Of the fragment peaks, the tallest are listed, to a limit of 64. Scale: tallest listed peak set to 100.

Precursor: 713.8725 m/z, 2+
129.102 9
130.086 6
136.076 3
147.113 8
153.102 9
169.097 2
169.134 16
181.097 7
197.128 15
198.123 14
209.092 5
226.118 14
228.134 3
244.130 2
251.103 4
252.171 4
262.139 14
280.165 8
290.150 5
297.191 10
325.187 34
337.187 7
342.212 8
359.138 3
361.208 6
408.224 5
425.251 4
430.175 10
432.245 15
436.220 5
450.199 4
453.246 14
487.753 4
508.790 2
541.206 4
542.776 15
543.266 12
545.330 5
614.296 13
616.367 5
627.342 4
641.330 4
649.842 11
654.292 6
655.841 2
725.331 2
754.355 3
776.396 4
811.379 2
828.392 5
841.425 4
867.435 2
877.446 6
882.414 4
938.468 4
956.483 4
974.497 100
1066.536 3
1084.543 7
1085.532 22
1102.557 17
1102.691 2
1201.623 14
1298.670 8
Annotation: 129.10 y1-H2O, 130.09 y1-NH3, 147.11 y1, 169.13 internal PV-CO, 197.13 internal PV, 198.12 a2, 226.12 b2, 228.13 internal VQ, 244.13 y2-H2O, 262.14 y2, 297.19 a3, 325.19 b3, 359.14 internal PTC[+57.0215], 361.21 y3, 425.25 a4, 430.18 internal PTC[+57.0215]A, 432.25 y4, 436.22 b4-NH3, 453.25 b4, 487.75 y9^2+, 542.78 y10-H2O^2+, 543.27 y10-NH3^2+, 545.33 y5, 614.30 internal PTC[+57.0215]AIA, 616.37 y6, 641.33 y12-NH3^2+, 649.84 y12^2+, 776.40 y7, 811.38 b7, 877.45 y8, 882.41 b8, 956.48 y9-H2O, 974.50 y9, 1066.54 b10, 1084.54 y10-H2O, 1085.53 y10-NH3, 1102.56 y10, 1201.62 y11, 1298.67 y12
Likeliest peptide: [+57.0215]-APVQPTC[+57.0215]AIAVDK (leaning, 70%) / anything else (doubtful, 30%)
Precursor neutral mass: 1425.730 Da

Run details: The sample comes from Trichoplusia ni. Sample details: strain: High Five cells; material: purified recombinant human UBR4/KCMF1/CALM1 complex with copurified insect proteins; extract: HisTrap affinity and size-exclusion purification. Proteins were digested with trypsin. Run on Orbitrap Exploris 480, fragmented with HCD.